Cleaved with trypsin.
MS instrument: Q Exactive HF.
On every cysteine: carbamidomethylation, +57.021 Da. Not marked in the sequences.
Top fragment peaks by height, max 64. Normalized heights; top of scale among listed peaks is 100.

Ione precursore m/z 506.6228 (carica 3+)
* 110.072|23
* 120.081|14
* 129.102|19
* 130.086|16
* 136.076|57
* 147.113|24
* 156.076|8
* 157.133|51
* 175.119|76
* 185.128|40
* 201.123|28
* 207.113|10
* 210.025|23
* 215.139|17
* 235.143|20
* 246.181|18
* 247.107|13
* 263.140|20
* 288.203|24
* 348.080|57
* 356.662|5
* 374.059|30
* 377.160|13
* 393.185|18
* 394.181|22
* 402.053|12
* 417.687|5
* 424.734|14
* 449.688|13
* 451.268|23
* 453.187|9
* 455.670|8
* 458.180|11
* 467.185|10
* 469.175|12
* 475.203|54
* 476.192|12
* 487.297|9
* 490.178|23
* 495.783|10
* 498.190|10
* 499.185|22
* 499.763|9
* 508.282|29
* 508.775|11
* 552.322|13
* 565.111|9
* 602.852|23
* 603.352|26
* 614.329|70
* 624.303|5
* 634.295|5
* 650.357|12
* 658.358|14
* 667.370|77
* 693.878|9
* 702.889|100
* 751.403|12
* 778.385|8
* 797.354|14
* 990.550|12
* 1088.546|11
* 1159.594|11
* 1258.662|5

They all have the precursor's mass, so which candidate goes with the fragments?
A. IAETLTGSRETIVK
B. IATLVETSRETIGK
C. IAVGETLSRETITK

The answer is A. Counting the matched b and y ions gives 10 for A, 4 for B and 4 for C.

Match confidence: confident, 99%
Identified fragments:
y1-H2O 129.102
y1-NH3 130.086
y1 147.113
a2 157.133
b2 185.128
y2 246.181
y9²⁺ 495.783
y10²⁺ 552.322
y11²⁺ 602.852
y11²⁺ M+1 603.352
y12-H2O²⁺ 658.358
y12²⁺ 667.370
y13-H2O²⁺ 693.878
y13²⁺ 702.889
y9 990.550
b11 1159.594